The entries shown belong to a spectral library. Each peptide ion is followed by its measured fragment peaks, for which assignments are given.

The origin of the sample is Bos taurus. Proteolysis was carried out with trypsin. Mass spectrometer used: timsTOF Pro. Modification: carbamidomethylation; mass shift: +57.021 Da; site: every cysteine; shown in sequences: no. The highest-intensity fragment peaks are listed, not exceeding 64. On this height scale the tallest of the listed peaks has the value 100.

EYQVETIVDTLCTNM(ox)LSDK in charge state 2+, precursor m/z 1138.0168
2276.138 = 55, 2275.030 = 100 [precursor+], 2257.009 = 25, 1694.768 = 4,
1452.676 = 5, 1412.626 = 36 [y12+], 1314.562 = 20, 1313.550 = 10 [y11+],
1296.541 = 5 [y11-NH3+], 1274.641 = 4, 1273.615 = 7 [b11-H2O+], 1198.532 = 11 [y10+],
1130.584 = 6, 1130.058 = 10, 1121.539 = 6, 1120.005 = 5,
1110.987 = 3, 1108.073 = 3, 1106.523 = 4, 1099.538 = 3,
1099.470 = 3, 1097.491 = 16 [y9+], 1078.499 = 8, 1077.514 = 6 [b9+],
1072.559 = 4, 1027.486 = 5, 1026.500 = 3, 1007.479 = 4,
991.967 = 14 [y17++], 987.401 = 5, 984.398 = 42 [y8+], 975.468 = 5,
962.473 = 18 [b8+], 944.488 = 8, 918.941 = 4 [y16-H2O++], 917.448 = 4,
863.403 = 31 [b7+], 845.396 = 52 [b7-H2O+], 827.388 = 9, 824.364 = 20 [y7+],
764.347 = 5, 750.365 = 6, 750.321 = 43 [b6+], 732.312 = 9 [b6-H2O+],
723.330 = 14 [y6+], 715.299 = 5, 714.293 = 5, 683.349 = 3,
649.278 = 21 [b5+], 631.268 = 13 [b5-H2O+], 617.281 = 6, 558.379 = 4,
520.232 = 24 [b4+], 503.231 = 5, 487.217 = 4, 462.251 = 5 [y4+],
457.204 = 3, 425.230 = 6, 423.175 = 5, 421.166 = 12 [b3+],
403.162 = 6 [b3-H2O+], 401.921 = 3, 349.166 = 9 [y3+], 265.114 = 6 [a2+]
P(correct): 99%

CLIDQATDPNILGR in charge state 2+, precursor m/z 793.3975
1585.785 = 100 [precursor+], 1584.716 = 67, 1567.755 = 45, 1403.615 = 32,
1313.677 = 11, 1199.594 = 50 [y11+], 1101.486 = 13, 956.507 = 75 [y9+],
954.472 = 15, 919.322 = 11, 917.396 = 15 [b8+], 890.502 = 17,
885.474 = 33 [y8+], 836.377 = 13, 831.418 = 21, 829.434 = 16,
826.386 = 11, 784.425 = 56 [y7+], 771.343 = 11, 749.264 = 13,
744.877 = 11, 720.401 = 26, 701.317 = 44 [b6+], 698.593 = 11,
698.557 = 12, 696.271 = 11, 695.222 = 11, 693.359 = 12,
686.302 = 13, 674.584 = 36, 674.565 = 14, 669.398 = 75 [y6+],
663.778 = 13, 656.574 = 20, 651.343 = 11, 648.856 = 20,
646.570 = 11, 624.775 = 11, 622.336 = 12, 621.776 = 13,
612.794 = 11, 605.751 = 12, 600.277 = 20, 571.803 = 13,
566.159 = 15, 538.782 = 11, 508.270 = 15, 506.269 = 45,
506.249 = 16, 504.160 = 11, 429.157 = 13, 415.266 = 12,
398.165 = 12, 387.205 = 20 [b3+], 359.211 = 17 [a3+], 359.199 = 12,
345.218 = 19 [y3+], 288.136 = 13, 286.154 = 12, 279.095 = 11,
276.122 = 10, 274.118 = 23 [b2+], 246.126 = 56 [a2+], 231.099 = 13
P(correct): 99%

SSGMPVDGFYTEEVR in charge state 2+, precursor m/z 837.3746
1672.687 = 21, 1508.632 = 16, 1499.675 = 17 [y13+], 1406.563 = 5,
1312.613 = 100, 1311.624 = 56 [y11+], 1115.495 = 14 [y9+], 1066.402 = 5,
1006.503 = 5, 1000.481 = 21 [y8+], 973.483 = 6, 943.445 = 14 [y7+],
839.331 = 15, 825.286 = 6, 823.378 = 5, 819.272 = 9,
816.305 = 5, 805.852 = 12, 799.345 = 5, 796.389 = 11 [y6+],
775.413 = 6, 770.288 = 5, 770.048 = 7, 766.318 = 6,
764.337 = 7, 755.782 = 5, 755.359 = 5, 744.792 = 6,
737.281 = 7, 732.819 = 9, 728.798 = 5, 704.596 = 6,
696.785 = 5, 694.793 = 8, 676.283 = 10, 672.758 = 5,
656.938 = 6, 656.312 = 94 [y11++], 647.306 = 6 [y11-H2O++], 633.317 = 17 [y5+],
632.251 = 6, 615.314 = 5 [y5-H2O+], 605.241 = 5, 599.294 = 6,
562.234 = 6, 560.252 = 7, 559.192 = 5, 551.177 = 5,
549.162 = 5, 546.142 = 6, 532.281 = 5, 492.256 = 7,
469.277 = 5, 415.660 = 5, 376.200 = 5, 363.131 = 18 [b4+],
319.119 = 5, 314.175 = 5, 312.155 = 5 [int PVD], 298.125 = 7,
287.130 = 9, 274.184 = 5 [y2+], 249.125 = 5, 232.092 = 10 [b3+]
P(correct): 99%

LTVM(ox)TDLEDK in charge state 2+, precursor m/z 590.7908
1162.557 = 15, 1077.480 = 9, 1069.477 = 7, 1067.490 = 24 [y9+],
1049.477 = 5 [y9-H2O+], 1003.472 = 11, 966.439 = 47 [y8+], 948.425 = 8 [y8-H2O+],
902.436 = 22 [y8-CH4SO+], 884.425 = 5, 868.394 = 5, 867.368 = 100 [y7+],
849.363 = 13 [y7-H2O+], 805.379 = 6, 803.389 = 5, 803.364 = 29,
790.401 = 8 [b7+], 776.354 = 4, 759.341 = 8, 756.339 = 6,
721.419 = 4, 720.335 = 86 [y6+], 712.434 = 4, 702.324 = 7 [y6-H2O+],
678.313 = 4, 669.284 = 4, 619.290 = 24 [y5+], 608.130 = 4,
602.254 = 5 [y5-NH3+], 601.276 = 7 [y5-H2O+], 576.275 = 6, 554.797 = 4,
554.767 = 4, 546.215 = 4, 524.232 = 4, 504.262 = 26 [y4+],
502.251 = 4, 496.751 = 4, 483.723 = 18 [y8++], 479.198 = 4,
468.237 = 5, 463.180 = 4 [int VM(ox)TD], 455.202 = 4, 452.652 = 5,
442.721 = 4, 434.185 = 4 [y7++], 432.174 = 5, 413.198 = 4,
402.192 = 4 [y7-CH4SO++], 398.140 = 4, 391.185 = 6 [y3+], 388.253 = 4,
373.169 = 5 [y3-H2O+], 364.117 = 5 [int M(ox)TD], 358.148 = 9, 330.176 = 4,
302.173 = 5, 296.193 = 7 [b3-H2O+], 292.165 = 5, 268.198 = 4,
263.140 = 4, 256.093 = 4, 248.942 = 4, 247.109 = 5 [int VM(ox)]
P(correct): 99%

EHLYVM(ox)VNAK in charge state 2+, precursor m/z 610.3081
1218.598 = 42, 1089.554 = 22, 963.502 = 9, 953.507 = 71 [y8+],
916.463 = 7, 903.445 = 7, 889.520 = 9, 889.499 = 37,
842.409 = 7, 840.426 = 100 [y7+], 823.414 = 8 [y7-NH3+], 789.353 = 11 [b6+],
778.425 = 12, 777.387 = 7, 776.429 = 31 [y7-CH4SO+], 771.346 = 13 [b6-H2O+],
759.404 = 7, 677.380 = 10, 677.357 = 40 [y6+], 642.330 = 20 [b5+],
625.329 = 8, 613.363 = 21 [y6-CH4SO+], 601.800 = 25 [precursor-NH3++], 578.809 = 7,
574.882 = 8, 571.332 = 10, 569.308 = 10, 564.888 = 7,
561.299 = 6, 555.259 = 7, 543.250 = 14 [b4+], 539.698 = 7,
523.269 = 9, 523.255 = 13 [int LYVM(ox)], 520.719 = 15, 514.292 = 26 [y5-CH4SO+],
513.793 = 7, 511.688 = 9, 505.112 = 8, 502.243 = 9,
497.258 = 20, 492.695 = 7, 486.732 = 7, 481.036 = 9,
478.958 = 8, 442.202 = 9, 439.729 = 9, 437.724 = 11,
431.264 = 7 [y4+], 400.041 = 7, 394.092 = 7, 393.725 = 7,
391.730 = 10, 380.190 = 47 [b3+], 362.180 = 15 [b3-H2O+], 349.818 = 9,
346.182 = 8, 338.142 = 7, 334.187 = 13, 301.744 = 7,
277.154 = 18 [int LY], 267.109 = 33 [b2+], 249.098 = 32 [b2-H2O+], 224.155 = 7
P(correct): 99%

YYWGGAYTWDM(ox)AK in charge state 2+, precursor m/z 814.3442
1465.618 = 22, 1302.556 = 68 [y11+ iso1], 1301.554 = 45 [y11+], 1235.538 = 8,
1188.614 = 8, 1115.474 = 100 [y10+], 1077.941 = 6, 1058.457 = 43 [y9+],
1051.477 = 25 [y10-CH4SO+], 1002.423 = 10, 995.460 = 6, 962.397 = 12 [b8+],
960.490 = 23, 937.419 = 7, 930.456 = 11, 930.393 = 53 [y7+],
900.505 = 10, 878.389 = 28, 860.345 = 12, 791.355 = 7,
780.328 = 11, 767.332 = 17 [y6+], 715.578 = 6, 708.340 = 6,
706.878 = 11, 702.302 = 8, 701.847 = 6, 700.402 = 19,
699.288 = 9, 678.496 = 8, 676.345 = 23, 674.631 = 8,
670.341 = 14, 670.286 = 10, 668.532 = 9, 667.564 = 6,
666.288 = 31 [y5+], 651.277 = 33 [y11++], 642.758 = 9 [y11-NH3++], 621.228 = 9,
618.256 = 7, 600.250 = 8, 585.339 = 8, 571.269 = 16,
570.234 = 23 [b4+], 560.206 = 8, 553.207 = 7, 535.223 = 10,
499.776 = 7, 490.207 = 7, 482.749 = 7, 480.208 = 17 [y4+],
468.179 = 6, 464.190 = 12 [int YWGG], 458.184 = 9, 451.191 = 7 [int YTW],
417.172 = 7, 416.208 = 7 [y4-CH4SO+], 365.181 = 9 [y3+], 350.141 = 12,
344.166 = 7, 327.133 = 10 [b2+], 315.161 = 7, 299.137 = 47 [a2+]
P(correct): 99%